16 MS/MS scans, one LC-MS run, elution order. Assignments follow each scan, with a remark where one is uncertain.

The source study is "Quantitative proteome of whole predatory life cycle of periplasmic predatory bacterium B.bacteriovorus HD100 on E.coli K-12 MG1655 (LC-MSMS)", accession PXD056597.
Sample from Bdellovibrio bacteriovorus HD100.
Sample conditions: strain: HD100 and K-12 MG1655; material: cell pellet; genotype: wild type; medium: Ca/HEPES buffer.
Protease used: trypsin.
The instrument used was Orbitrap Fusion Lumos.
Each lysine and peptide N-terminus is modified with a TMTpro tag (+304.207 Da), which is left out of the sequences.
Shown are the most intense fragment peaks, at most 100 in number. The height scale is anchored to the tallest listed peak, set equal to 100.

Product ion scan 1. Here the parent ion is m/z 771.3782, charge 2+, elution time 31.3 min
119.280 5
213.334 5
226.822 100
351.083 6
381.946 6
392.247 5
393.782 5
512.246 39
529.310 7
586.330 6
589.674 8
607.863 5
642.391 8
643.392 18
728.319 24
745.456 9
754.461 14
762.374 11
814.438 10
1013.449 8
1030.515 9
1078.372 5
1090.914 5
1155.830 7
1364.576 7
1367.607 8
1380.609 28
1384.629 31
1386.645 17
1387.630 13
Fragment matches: {"512.246": "y4", "728.319": "y6", "1013.449": "y9", "392.247": "b1", "529.310": "b2", "586.330": "b3", "814.438": "b5", "1030.515": "b7", "762.374": "prec-18^2"}
Putative IDs:
  SHGIDTDSSYR: 99%
Mods: only the fixed ones
Precursor mass error: -1.6 ppm
Bond coverage: 5 of 10
Residues whose order the peaks leave open: I4-D5, T6-D7, S8-R11

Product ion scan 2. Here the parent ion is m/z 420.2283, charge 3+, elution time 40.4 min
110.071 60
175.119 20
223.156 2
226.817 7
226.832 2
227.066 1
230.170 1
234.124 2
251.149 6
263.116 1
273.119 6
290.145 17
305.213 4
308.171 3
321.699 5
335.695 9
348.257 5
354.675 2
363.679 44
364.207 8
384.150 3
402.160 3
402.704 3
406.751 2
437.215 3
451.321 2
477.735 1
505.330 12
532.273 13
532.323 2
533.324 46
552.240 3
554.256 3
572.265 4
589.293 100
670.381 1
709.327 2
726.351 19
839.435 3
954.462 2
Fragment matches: {"175.119": "y1", "290.145": "y2", "532.273": "y4", "589.293": "y5", "726.351": "y6", "363.679": "y6^2", "839.435": "y7", "533.324": "b2", "670.381": "b3", "335.695": "b3^2", "364.207": "b4^2", "273.119": "y2-17", "402.160": "y3-17", "572.265": "y5-17", "709.327": "y6-17", "354.675": "y6-18^2", "505.330": "a2", "223.156": "int. IH-28", "251.149": "int. IH", "308.171": "int. IHG", "437.215": "int. HGLE", "110.071": "immonium H", "305.213": "tag ion"}
Putative IDs:
  DIHGLEDR: 99%
Mods: only the fixed ones
Precursor mass error: -0.6 ppm
Bond coverage: 6 of 7
Residues whose order the peaks leave open: L5-E6

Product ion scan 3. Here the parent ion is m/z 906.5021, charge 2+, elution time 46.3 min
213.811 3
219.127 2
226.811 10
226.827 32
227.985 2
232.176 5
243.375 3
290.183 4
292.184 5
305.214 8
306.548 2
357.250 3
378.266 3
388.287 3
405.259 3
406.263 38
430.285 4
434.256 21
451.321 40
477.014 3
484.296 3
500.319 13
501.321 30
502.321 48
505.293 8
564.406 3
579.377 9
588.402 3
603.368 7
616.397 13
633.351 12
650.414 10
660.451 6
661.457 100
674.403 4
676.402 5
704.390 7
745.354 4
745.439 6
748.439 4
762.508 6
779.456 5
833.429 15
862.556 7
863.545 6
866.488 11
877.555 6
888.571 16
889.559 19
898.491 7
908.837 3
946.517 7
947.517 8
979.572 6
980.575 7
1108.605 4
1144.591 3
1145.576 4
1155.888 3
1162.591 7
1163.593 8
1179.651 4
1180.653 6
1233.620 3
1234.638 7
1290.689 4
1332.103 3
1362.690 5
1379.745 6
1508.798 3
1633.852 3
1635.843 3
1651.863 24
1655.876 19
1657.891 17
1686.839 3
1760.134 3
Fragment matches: {"451.321": "y1", "579.377": "y2", "650.414": "y3", "779.456": "y4", "866.488": "y5", "979.572": "y6", "1108.605": "y7", "1179.651": "y8", "434.256": "b1", "505.293": "b2", "633.351": "b3", "704.390": "b4", "833.429": "b5", "946.517": "b6", "1162.591": "b8", "1233.620": "b9", "1290.689": "y9-17", "406.263": "a1", "305.214": "tag ion", "947.517": "b6 M+1", "980.575": "y6 M+1", "1163.593": "b8 M+1", "1180.653": "y8 M+1"}
Putative IDs:
  EAQAEISEAQK: 99%
Mods: only the fixed ones
Precursor mass error: -1.4 ppm
Bond coverage: 10 of 10
Residues whose order the peaks leave open: none

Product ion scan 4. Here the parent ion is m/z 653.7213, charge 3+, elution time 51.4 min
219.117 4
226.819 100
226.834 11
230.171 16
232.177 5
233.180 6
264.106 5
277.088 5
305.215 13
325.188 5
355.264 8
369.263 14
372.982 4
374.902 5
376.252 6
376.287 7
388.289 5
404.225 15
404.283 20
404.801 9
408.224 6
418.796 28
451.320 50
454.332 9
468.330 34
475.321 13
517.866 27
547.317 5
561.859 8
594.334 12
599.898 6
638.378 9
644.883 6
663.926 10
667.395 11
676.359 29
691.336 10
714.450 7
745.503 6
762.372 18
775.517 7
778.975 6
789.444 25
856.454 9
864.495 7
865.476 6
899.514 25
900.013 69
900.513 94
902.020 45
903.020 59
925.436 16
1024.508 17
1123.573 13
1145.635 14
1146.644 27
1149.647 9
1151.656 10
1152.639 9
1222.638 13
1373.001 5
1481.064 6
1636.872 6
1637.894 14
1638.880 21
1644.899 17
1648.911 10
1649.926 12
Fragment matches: {"404.225": "y4", "691.336": "y7", "762.372": "y8", "925.436": "y9", "1024.508": "y10", "1123.573": "y11", "1222.638": "y12", "369.263": "b1^2", "418.796": "b2^2", "468.330": "b3^2", "517.866": "b4^2", "305.215": "tag ion"}
Putative IDs:
  KVVVYAGTEASAR: 99%
Mods: only the fixed ones
Precursor mass error: -1.3 ppm
Bond coverage: 7 of 12
Residues whose order the peaks leave open: G7-E9, A10-R13

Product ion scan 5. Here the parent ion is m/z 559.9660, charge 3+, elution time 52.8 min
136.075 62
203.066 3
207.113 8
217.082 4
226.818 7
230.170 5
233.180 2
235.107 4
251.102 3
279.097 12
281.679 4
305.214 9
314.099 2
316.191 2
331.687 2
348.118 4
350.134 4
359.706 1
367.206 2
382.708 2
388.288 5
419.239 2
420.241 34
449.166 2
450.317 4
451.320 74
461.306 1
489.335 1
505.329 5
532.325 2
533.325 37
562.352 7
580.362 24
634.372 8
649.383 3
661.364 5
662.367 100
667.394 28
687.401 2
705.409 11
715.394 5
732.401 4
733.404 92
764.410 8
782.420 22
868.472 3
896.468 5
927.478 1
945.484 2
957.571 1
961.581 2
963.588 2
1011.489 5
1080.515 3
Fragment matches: {"451.320": "y1", "580.362": "y2", "667.394": "y3", "782.420": "y4", "945.484": "y5", "420.241": "b1", "533.325": "b2", "662.367": "b3", "733.404": "b4", "896.468": "b5", "1011.489": "b6", "562.352": "y2-18", "281.679": "y2-18^2", "649.383": "y3-18", "764.410": "y4-18", "382.708": "y4-18^2", "927.478": "y5-18", "715.394": "b4-18", "1080.515": "b7-18", "505.329": "a2", "634.372": "a3", "705.409": "a4", "868.472": "a5", "203.066": "int. DS", "207.113": "int. AY-28", "217.082": "int. SE", "235.107": "int. AY", "251.102": "int. YD-28", "279.097": "int. YD", "350.134": "int. AYD", "136.075": "immonium Y", "305.214": "tag ion"}
Putative IDs:
  DIEAYDSEK: 99%
Mods: only the fixed ones
Precursor mass error: +0.4 ppm
Bond coverage: 8 of 8
Residues whose order the peaks leave open: none

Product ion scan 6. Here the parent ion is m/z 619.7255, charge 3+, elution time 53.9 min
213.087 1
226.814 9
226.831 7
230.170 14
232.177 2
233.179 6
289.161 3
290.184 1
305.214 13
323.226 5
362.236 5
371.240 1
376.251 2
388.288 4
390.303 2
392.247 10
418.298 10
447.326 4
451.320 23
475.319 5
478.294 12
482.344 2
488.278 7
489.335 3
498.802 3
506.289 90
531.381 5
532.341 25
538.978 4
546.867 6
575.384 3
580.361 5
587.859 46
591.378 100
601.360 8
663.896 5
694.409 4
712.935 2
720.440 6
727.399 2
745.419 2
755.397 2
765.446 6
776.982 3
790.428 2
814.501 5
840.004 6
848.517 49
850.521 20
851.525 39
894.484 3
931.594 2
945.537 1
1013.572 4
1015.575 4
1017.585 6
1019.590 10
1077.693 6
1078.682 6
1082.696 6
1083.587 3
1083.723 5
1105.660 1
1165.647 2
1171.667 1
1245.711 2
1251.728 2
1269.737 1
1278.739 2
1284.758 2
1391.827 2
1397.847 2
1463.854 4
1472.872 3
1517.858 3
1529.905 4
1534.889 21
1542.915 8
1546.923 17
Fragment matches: {"451.320": "y1", "580.361": "y2", "694.409": "y3", "765.446": "y4", "894.484": "y5", "663.896": "y6^2", "720.440": "y7^2", "418.298": "b1", "531.381": "b2", "482.344": "b3^2", "546.867": "b4^2", "390.303": "a1", "305.214": "tag ion"}
Putative IDs:
  LIKEANEK: 55%
  IIKEANEK: 35%

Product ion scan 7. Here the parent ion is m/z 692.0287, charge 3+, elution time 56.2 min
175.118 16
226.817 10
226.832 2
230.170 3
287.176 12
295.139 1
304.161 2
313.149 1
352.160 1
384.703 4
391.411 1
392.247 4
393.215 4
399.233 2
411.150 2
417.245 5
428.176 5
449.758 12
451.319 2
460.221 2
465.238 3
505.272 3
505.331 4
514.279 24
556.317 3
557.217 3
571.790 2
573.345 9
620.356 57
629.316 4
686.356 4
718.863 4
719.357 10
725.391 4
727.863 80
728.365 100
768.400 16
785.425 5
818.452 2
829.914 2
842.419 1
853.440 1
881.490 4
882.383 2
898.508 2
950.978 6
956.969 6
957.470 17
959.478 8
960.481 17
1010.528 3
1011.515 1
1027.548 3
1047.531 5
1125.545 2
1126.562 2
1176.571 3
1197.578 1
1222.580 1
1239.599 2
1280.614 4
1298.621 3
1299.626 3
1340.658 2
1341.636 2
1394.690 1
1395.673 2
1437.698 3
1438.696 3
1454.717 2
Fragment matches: {"175.118": "y1", "304.161": "y2", "417.245": "y3", "573.345": "y4", "287.176": "y4^2", "785.425": "y6", "393.215": "y6^2", "898.508": "y7", "449.758": "y7^2", "1027.548": "y8", "514.279": "y8^2", "571.790": "y9^2", "1454.717": "y12", "727.863": "y12^2", "392.247": "b1", "505.331": "b2", "620.356": "b3", "818.452": "b5", "1047.531": "b7", "1176.571": "b8", "399.233": "y3-18", "556.317": "y4-17", "768.400": "y6-17", "384.703": "y6-17^2", "881.490": "y7-17", "1010.528": "y8-17", "505.272": "y8-18^2", "1125.545": "y9-17", "1239.599": "y10-17", "1437.698": "y12-17", "718.863": "y12-18^2", "719.357": "y12-17^2", "686.356": "prec-17^3", "295.139": "int. PTN-18", "313.149": "int. PTN", "428.176": "int. DPTN", "557.217": "int. PTNDE", "728.365": "y12^2 M+1", "1438.696": "y12-17 M+1"}
Putative IDs:
  SLDPTNDELPDRIER: 99%
Mods: only the fixed ones
Precursor mass error: -1.0 ppm
Bond coverage: 12 of 14
Residues whose order the peaks leave open: P4-T5, P10-D11

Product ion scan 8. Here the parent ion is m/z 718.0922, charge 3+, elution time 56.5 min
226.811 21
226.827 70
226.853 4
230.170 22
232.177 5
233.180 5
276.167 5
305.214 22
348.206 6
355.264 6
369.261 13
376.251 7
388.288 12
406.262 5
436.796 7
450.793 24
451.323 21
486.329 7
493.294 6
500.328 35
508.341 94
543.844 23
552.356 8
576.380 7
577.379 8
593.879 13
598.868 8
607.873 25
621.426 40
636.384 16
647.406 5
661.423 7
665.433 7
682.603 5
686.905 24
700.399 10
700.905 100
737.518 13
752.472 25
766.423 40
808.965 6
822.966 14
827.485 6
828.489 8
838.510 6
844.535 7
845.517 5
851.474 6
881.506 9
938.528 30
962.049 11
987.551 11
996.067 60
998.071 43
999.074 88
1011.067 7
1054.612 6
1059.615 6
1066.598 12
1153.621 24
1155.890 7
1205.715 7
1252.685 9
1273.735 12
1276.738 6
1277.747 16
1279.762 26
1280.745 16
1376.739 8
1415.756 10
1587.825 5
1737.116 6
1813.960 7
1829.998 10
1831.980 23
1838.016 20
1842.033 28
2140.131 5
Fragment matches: {"451.323": "y1", "508.341": "y2", "621.426": "y3", "752.472": "y4", "881.506": "y5", "938.528": "y6", "1066.598": "y7", "1153.621": "y8", "1252.685": "y9", "1415.756": "y10", "737.518": "b1", "369.261": "b1^2", "450.793": "b2^2", "500.328": "b3^2", "543.844": "b4^2", "607.873": "b5^2", "636.384": "b6^2", "700.905": "b7^2", "766.423": "b8^2", "822.966": "b9^2", "851.474": "b10^2", "598.868": "b5-18^2", "305.214": "tag ion"}
Putative IDs:
  KYVSQGEMIGK: 99%
Mods: only the fixed ones
Precursor mass error: +0.2 ppm
Bond coverage: 10 of 10
Residues whose order the peaks leave open: none

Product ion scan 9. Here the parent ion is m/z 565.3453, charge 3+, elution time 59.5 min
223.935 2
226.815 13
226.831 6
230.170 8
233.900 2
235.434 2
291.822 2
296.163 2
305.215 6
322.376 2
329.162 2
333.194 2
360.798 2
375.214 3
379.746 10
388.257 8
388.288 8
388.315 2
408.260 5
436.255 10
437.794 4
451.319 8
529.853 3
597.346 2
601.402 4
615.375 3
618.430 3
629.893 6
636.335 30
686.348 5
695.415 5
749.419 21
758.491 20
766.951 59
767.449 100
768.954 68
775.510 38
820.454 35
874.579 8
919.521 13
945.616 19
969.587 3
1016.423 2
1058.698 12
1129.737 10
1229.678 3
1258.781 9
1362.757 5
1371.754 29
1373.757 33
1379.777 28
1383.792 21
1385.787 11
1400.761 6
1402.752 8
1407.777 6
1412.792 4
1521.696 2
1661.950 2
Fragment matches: {"775.510": "y4", "388.257": "y4^2", "874.579": "y5", "437.794": "y5^2", "945.616": "y6", "1058.698": "y7", "529.853": "y7^2", "1129.737": "y8", "1258.781": "y9", "629.893": "y9^2", "436.255": "b1", "636.335": "b3", "749.419": "b4", "820.454": "b5", "919.521": "b6", "758.491": "y4-17", "379.746": "y4-17^2", "408.260": "a1", "601.402": "int. PAK", "305.215": "tag ion"}
Putative IDs:
  MEALAVPAKR: 99%
Mods: only the fixed ones
Precursor mass error: -3.8 ppm
Bond coverage: 6 of 9
Residues whose order the peaks leave open: P7-R10

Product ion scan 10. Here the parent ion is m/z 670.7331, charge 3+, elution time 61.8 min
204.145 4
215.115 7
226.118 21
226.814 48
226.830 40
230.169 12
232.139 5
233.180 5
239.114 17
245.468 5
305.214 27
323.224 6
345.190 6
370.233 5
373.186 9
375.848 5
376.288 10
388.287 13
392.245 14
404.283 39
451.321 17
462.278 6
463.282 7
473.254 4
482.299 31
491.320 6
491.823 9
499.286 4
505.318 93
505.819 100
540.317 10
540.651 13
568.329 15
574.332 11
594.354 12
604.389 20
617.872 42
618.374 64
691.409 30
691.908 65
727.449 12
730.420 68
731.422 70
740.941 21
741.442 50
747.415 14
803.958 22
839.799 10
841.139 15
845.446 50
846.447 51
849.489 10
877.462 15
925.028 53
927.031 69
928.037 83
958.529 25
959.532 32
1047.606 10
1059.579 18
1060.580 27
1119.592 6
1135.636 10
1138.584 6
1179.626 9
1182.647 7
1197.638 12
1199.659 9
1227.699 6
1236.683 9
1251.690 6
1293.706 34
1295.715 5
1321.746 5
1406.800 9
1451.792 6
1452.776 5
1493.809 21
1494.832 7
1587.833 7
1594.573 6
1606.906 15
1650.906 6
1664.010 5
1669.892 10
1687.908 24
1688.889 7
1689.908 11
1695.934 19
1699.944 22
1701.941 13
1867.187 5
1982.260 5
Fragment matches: {"482.299": "y5^2", "1135.636": "y7", "568.329": "y7^2", "1236.683": "y8", "1293.706": "y9", "1406.800": "y10", "1493.809": "y11", "747.415": "y11^2", "1606.906": "y12", "803.958": "y12^2", "404.283": "b1", "1047.606": "b8", "376.288": "a1", "305.214": "tag ion"}
Putative IDs:
  VISIGTGDNEKLR: 90%
Mods: only the fixed ones
Precursor mass error: +0.4 ppm
Bond coverage: 7 of 12
Residues whose order the peaks leave open: G7-D8, N9-R13

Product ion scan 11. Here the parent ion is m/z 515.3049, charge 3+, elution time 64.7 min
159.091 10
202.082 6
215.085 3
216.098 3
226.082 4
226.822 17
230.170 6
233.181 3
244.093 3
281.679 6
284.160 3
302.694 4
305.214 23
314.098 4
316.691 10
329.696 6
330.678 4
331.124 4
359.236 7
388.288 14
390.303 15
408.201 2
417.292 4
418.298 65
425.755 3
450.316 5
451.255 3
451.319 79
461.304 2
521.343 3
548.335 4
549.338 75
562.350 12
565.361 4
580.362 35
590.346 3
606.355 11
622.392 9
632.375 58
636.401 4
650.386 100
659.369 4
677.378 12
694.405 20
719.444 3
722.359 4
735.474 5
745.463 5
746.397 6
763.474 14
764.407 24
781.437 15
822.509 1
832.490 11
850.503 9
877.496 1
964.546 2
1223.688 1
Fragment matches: {"451.319": "y1", "580.362": "y2", "694.405": "y3", "781.437": "y4", "418.298": "b1", "549.338": "b2", "650.386": "b3", "763.474": "b4", "850.503": "b5", "964.546": "b6", "562.350": "y2-18", "281.679": "y2-18^2", "677.378": "y3-17", "764.407": "y4-17", "877.496": "y5-17", "632.375": "b3-18", "745.463": "b4-18", "832.490": "b5-18", "390.303": "a1", "521.343": "a2", "622.392": "a3", "735.474": "a4", "822.509": "a5", "202.082": "int. SN", "216.098": "int. NE-28", "226.082": "int. NE-18", "244.093": "int. NE", "331.124": "int. SNE", "305.214": "tag ion"}
Putative IDs:
  IMTLSNEK: 99%
Mods: only the fixed ones
Precursor mass error: -0.5 ppm
Bond coverage: 7 of 7
Residues whose order the peaks leave open: none

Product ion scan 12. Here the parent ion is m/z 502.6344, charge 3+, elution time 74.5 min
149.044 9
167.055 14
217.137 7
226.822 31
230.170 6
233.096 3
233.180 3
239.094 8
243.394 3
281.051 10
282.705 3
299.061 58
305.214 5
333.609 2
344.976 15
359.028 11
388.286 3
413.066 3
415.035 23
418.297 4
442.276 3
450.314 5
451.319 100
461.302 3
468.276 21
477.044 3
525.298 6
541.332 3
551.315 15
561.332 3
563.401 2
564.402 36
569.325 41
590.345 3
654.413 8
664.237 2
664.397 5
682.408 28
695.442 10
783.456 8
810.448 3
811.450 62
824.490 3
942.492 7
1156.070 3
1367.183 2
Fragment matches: {"451.319": "y1", "564.402": "y2", "282.705": "y2^2", "695.442": "y3", "824.490": "y4", "468.276": "b1", "569.325": "b2", "682.408": "b3", "811.450": "b4", "942.492": "b5", "551.315": "b2-18", "664.397": "b3-18", "541.332": "a2", "654.413": "a3", "783.456": "a4", "305.214": "tag ion"}
Putative IDs:
  YTLEMIK: 99%
Mods: only the fixed ones
Precursor mass error: -0.4 ppm
Bond coverage: 6 of 6
Residues whose order the peaks leave open: none

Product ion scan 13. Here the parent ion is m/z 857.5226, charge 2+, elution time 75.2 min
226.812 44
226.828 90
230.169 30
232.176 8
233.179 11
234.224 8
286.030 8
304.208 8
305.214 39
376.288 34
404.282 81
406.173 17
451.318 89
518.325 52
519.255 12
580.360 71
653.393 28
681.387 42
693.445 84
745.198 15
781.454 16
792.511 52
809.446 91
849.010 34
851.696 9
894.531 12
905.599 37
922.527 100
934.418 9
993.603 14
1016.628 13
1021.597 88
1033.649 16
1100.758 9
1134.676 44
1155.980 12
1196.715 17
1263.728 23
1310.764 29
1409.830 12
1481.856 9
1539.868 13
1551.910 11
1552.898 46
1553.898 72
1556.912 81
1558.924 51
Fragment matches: {"451.318": "y1", "580.360": "y2", "693.445": "y3", "792.511": "y4", "905.599": "y5", "1033.649": "y6", "1196.715": "y7", "1310.764": "y8", "404.282": "b1", "518.325": "b2", "681.387": "b3", "809.446": "b4", "922.527": "b5", "1021.597": "b6", "1134.676": "b7", "1263.728": "b8", "1016.628": "y6-17", "376.288": "a1", "653.393": "a3", "781.454": "a4", "894.531": "a5", "993.603": "a6", "849.010": "prec-17^2", "406.173": "int. NYQ", "519.255": "int. NYQL", "305.214": "tag ion"}
Putative IDs:
  VNYQLVLEK: 99%
Mods: only the fixed ones
Precursor mass error: -0.9 ppm
Bond coverage: 8 of 8
Residues whose order the peaks leave open: none

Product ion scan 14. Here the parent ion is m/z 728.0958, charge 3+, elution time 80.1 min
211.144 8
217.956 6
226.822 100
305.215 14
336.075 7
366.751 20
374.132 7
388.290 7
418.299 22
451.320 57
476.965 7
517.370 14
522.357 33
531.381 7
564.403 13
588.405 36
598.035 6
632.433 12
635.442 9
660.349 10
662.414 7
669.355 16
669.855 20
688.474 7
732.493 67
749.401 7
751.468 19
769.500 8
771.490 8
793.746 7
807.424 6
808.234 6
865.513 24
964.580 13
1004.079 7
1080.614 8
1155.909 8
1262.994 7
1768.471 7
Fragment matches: {"451.320": "y1", "522.357": "y2", "635.442": "y3", "732.493": "y4", "366.751": "y4^2", "418.299": "b1", "517.370": "b2", "588.405": "b3", "751.468": "b4", "865.513": "b5", "964.580": "b6", "211.144": "int. LP", "374.132": "int. DSNG", "305.215": "tag ion"}
Putative IDs:
  LVAYNVDSNGLPLAK: 99%
Mods: only the fixed ones
Precursor mass error: +0.1 ppm
Bond coverage: 10 of 14
Residues whose order the peaks leave open: D7-L11

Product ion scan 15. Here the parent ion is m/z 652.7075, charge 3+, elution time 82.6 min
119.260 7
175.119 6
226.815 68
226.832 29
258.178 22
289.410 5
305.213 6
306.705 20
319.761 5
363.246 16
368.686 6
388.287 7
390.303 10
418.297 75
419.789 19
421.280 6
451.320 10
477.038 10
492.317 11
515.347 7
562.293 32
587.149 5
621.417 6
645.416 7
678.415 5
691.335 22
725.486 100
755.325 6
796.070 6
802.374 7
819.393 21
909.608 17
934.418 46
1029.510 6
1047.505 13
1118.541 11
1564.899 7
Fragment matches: {"175.119": "y1", "562.293": "y6", "691.335": "y7", "819.393": "y8", "934.418": "y9", "1047.505": "y10", "1118.541": "y11", "418.297": "b1", "515.347": "b2", "725.486": "b4", "909.608": "b6", "802.374": "y8-17", "390.303": "a1", "421.280": "int. PPLI", "492.317": "int. PPLIA", "305.213": "tag ion"}
Putative IDs:
  LPPLIAIDQEGGSVSR: 99%
Mods: only the fixed ones
Precursor mass error: -0.3 ppm
Bond coverage: 10 of 15
Residues whose order the peaks leave open: P3-L4, G11-S15

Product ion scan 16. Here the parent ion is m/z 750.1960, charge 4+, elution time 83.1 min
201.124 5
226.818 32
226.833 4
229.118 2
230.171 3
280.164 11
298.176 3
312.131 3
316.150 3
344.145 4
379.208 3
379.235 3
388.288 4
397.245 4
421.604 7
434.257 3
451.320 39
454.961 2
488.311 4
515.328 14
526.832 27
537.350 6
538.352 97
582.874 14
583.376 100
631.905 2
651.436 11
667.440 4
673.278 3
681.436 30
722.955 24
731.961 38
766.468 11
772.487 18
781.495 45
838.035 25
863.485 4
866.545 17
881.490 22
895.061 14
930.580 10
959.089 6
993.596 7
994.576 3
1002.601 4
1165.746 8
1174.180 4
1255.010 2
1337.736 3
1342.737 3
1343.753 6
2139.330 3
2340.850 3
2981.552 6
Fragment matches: {"451.320": "y1", "538.352": "y2", "651.436": "y3", "766.468": "y4", "881.490": "y5", "994.576": "y6", "434.257": "b1", "526.832": "b4^2", "1165.746": "b5", "583.376": "b5^2", "631.905": "b6^2", "681.436": "b7^2", "731.961": "b8^2", "781.495": "b9^2", "838.035": "b10^2", "866.545": "b11^2", "895.061": "b12^2", "930.580": "b13^2", "959.089": "b14^2", "1002.601": "b15^2", "1174.180": "b18^2", "863.485": "y5-18", "722.955": "b8-18^2", "772.487": "b9-18^2", "993.596": "b15-18^2", "201.124": "int. VT", "229.118": "int. LD", "280.164": "int. PVT-18", "298.176": "int. PVT", "316.150": "int. SLD", "344.145": "int. LDD", "397.245": "int. PVTV"}
Putative IDs:
  ESVKIPVTVLGGAGSLDDISK: 99%
Mods: only the fixed ones
Precursor mass error: -1.0 ppm
Bond coverage: 18 of 20
Residues whose order the peaks leave open: S2-K4